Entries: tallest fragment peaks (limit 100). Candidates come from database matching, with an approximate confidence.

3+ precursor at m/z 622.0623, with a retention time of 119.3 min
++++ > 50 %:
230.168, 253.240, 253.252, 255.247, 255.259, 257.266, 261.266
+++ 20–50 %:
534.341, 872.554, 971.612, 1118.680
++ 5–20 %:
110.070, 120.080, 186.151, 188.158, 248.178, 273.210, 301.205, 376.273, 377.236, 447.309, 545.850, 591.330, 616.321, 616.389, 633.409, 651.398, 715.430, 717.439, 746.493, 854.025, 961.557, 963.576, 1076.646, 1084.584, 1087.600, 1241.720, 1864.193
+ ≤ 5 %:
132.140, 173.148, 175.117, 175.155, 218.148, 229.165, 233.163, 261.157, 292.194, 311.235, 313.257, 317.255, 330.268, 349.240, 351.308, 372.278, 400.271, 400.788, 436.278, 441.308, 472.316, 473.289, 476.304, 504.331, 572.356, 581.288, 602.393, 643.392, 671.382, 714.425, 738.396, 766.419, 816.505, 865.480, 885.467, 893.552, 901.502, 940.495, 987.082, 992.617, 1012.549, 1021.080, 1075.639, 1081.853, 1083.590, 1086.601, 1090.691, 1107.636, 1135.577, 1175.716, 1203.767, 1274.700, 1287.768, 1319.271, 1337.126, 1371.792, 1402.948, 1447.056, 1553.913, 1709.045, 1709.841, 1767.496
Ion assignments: 376.27 [y1 +K[TMT6plex]], 447.31 [y2 +A], 534.34 [y3 +S], 633.41 [y4 +V], 746.49 [y5 +I], 893.55 [y6 +F], 992.62 [y7 +V], 301.21 [b1 +[TMT6plex]-A], 400.27 [b2 +V], 872.55 [b4 +K[TMT6plex]D], 971.61 [b5 +V], 1118.68 [b6 +F], 616.39 [b7^2 +I], 273.21 [a1], 372.28 [a2], 1090.69 [a6], 572.36 [VK[TMT6plex]D internal], 120.08 [immonium F], 230.17 [tag ion]
Likeliest peptide: [TMT6plex]-AVK[TMT6plex]DVFIVSAK[TMT6plex] (0.99)
Modifications: a TMT 6/10/11-plex tag on the N-terminus, a TMT 6/10/11-plex tag on K3 and a TMT 6/10/11-plex tag on K11 | Error: -8.1 ppm | Share of listed intensity explained: 29% | Order not fixed by the main ion series: K3-D4

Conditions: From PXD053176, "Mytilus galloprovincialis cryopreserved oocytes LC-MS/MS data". The sample was taken from Mytilus galloprovincialis. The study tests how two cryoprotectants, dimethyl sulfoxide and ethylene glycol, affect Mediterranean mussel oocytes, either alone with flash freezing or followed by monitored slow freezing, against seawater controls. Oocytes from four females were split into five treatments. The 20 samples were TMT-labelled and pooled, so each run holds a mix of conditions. Sample conditions: material: oocytes; multiplexed conditions: seawater control, DMSO 1.5 M, ethylene glycol 1.5 M, each cryoprotectant with flash freezing or monitored slow freezing; fraction: 7. The proteins had been digested by trypsin. The instrument was LTQ Orbitrap Elite.